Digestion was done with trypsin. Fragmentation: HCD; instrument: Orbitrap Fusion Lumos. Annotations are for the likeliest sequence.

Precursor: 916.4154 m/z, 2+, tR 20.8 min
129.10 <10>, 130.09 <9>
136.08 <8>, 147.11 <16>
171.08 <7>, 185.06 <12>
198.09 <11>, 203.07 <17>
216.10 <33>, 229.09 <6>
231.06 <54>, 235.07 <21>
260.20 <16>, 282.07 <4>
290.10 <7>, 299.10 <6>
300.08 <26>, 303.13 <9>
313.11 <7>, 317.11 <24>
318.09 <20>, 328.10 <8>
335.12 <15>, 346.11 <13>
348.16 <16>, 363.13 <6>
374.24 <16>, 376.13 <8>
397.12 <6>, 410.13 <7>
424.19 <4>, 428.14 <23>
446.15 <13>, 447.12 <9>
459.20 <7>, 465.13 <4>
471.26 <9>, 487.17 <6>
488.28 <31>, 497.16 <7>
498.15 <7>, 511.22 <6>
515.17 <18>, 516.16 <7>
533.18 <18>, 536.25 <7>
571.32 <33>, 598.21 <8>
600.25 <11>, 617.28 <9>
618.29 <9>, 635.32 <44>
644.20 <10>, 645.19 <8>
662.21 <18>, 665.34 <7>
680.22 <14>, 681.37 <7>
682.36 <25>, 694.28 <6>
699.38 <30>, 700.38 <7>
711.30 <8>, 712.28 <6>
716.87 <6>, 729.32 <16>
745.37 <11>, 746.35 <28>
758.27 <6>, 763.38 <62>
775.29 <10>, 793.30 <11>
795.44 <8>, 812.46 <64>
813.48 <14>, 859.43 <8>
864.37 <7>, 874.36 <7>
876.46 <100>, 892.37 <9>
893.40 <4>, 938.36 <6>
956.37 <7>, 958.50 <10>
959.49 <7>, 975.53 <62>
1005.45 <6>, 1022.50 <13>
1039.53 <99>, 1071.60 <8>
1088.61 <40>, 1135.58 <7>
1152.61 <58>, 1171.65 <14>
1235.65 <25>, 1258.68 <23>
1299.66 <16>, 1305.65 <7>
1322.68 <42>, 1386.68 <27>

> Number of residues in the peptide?
Length: 15 residues.

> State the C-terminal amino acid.
The residue is lysine (K).

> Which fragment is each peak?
{"y(7)": 876.46, "y(8)": 1039.53, "y(7)-CH4SO": 812.46, "y(8)-CH4SO": 975.53, "y(6)": 763.38, "y(9)": 1152.61, "b(2)": 231.06, "y(5)": 635.32, "y(11)-CH4SO": 1322.68, "y(9)-CH4SO": 1088.61, "y(5)-CH4SO": 571.32, "internal-SQ": 216.10, "y(4)": 488.28, "y(6)-CH4SO": 699.38, "y(6)-NH3": 746.35, "y(11)": 1386.68, "b(3)-H2O": 300.08, "y(10)-CH4SO": 1235.65, "b(4)-H2O": 428.14, "internal-SM(ox)": 235.07, "b(3)": 318.09, "b(5)": 533.18, "b(5)-H2O": 515.17, "b(6)-H2O": 662.21, "a(2)": 203.07, "y(1)": 147.11, "y(2)": 260.20, "y(10)": 1299.66, "internal-SM(ox)L": 348.16, "y(3)": 374.24, "b(6)": 680.22, "b(4)": 446.15, "y(8)-NH3": 1022.50, "internal-SQ-H2O": 198.09, "b(7)": 793.30, "y(1)-H2O": 129.10, "internal-SQS": 303.13, "b(8)-CH4SO": 892.37, "y(5)-NH3": 618.29, "y(4)-NH3": 471.26, "y(1)-NH3": 130.09, "Imm-Y": 136.08, "y(7)-NH3": 859.43, "internal-M(ox)NN": 376.13, "b(8)": 956.37, "b(5)-NH3": 516.16, "a(3)": 290.10, "y(9)-NH3": 1135.58, "internal-QSM(ox)": 363.13, "internal-SM(ox)LY": 511.22, "b(8)-H2O": 938.36, "internal-NN": 229.09, "b(9)-CH4SO": 1005.45, "internal-M(ox)LY": 424.19}

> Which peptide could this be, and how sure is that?
* DDSQSM(ox)LYLQM(ox)NNLK: firm, 99%

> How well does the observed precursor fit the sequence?
Expected m/z 916.4137; deviation +1.9 ppm.

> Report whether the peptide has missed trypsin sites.
None present.

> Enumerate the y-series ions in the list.
y1, y2, y3, y4, y5, y6, y7, y8, y9, y10 and y11.